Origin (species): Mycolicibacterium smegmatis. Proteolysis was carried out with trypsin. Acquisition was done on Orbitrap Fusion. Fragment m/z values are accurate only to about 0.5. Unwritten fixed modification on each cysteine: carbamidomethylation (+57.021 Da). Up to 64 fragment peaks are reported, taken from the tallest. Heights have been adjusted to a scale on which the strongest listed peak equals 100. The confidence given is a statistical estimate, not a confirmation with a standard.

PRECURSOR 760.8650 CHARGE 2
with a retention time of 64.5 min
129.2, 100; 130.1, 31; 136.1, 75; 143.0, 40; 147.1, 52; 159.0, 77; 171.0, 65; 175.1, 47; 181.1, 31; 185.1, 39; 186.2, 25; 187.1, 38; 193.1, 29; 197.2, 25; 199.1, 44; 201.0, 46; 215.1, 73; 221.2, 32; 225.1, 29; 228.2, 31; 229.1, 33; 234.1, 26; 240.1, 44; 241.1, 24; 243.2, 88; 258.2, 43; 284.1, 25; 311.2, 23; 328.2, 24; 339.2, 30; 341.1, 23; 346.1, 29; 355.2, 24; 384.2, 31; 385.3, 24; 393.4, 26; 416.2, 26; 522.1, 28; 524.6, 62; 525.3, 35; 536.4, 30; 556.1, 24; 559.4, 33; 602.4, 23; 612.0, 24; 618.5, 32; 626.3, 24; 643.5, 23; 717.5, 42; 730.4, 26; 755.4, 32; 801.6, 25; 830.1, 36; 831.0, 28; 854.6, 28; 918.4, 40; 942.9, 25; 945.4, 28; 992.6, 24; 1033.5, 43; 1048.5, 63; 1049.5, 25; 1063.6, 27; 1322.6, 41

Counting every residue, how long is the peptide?
Length: 13 residues.

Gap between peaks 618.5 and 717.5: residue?
The interval measures 99.0 and matches valine (V), residue mass 99.1.

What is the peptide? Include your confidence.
{"PTFDDDLVTDQVR": 0.99}

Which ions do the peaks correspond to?
171.0: a2
175.1: y1
199.1: b2
717.5: y6
1322.6: y11
618.5: y5
384.2: y3-H2O
181.1: b2-H2O
346.1: b3
945.4: y8
328.2: b3-H2O

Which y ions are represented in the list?
y1, y5, y6, y8 and y11.